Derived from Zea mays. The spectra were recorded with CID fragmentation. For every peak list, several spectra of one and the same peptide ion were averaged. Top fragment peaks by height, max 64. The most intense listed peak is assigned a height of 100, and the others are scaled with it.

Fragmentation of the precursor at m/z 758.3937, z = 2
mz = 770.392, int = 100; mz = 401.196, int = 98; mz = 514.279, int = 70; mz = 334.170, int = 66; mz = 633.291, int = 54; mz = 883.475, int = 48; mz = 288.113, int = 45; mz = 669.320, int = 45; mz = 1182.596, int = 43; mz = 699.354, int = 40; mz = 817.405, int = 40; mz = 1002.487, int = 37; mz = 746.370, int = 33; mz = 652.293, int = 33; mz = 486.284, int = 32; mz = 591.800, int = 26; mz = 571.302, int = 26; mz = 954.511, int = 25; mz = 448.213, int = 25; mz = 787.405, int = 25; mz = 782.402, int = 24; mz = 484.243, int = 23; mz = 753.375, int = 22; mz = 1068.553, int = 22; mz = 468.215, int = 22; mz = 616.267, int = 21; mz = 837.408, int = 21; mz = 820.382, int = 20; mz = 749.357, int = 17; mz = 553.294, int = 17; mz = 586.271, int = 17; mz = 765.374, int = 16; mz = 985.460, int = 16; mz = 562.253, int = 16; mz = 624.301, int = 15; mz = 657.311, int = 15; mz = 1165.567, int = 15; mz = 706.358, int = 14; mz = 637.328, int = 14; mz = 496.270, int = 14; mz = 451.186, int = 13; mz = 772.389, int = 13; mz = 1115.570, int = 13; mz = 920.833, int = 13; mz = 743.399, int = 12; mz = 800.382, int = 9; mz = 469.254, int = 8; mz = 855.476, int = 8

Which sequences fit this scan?
* SAELIGQAIANNPAF (confidence 99%)

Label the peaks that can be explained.
770.392 -> b(8) | 401.196 -> b(4) | 514.279 -> b(5) | 334.170 -> y(3) | 633.291 -> y(6) | 883.475 -> b(9) | 288.113 -> b(3) | 1182.596 -> b(12) | 699.354 -> b(7) | 817.405 -> y(8) | 1002.487 -> y(10) | 746.370 -> y(7) | 486.284 -> a(5) | 571.302 -> b(6) | 954.511 -> b(10) | 448.213 -> y(4) | 753.375 -> b(8)-NH3 | 1068.553 -> b(11) | 616.267 -> y(6)-NH3 | 553.294 -> b(6)-H2O | 985.460 -> y(10)-NH3 | 562.253 -> y(5) | 1165.567 -> b(12)-NH3 | 496.270 -> b(5)-H2O | 1115.570 -> y(11) | 800.382 -> y(8)-NH3 | 855.476 -> a(9)

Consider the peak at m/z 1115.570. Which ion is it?
m/z 1115.570 is y(11): the last 11 residues (IGQAIANNPAF), charge 1+.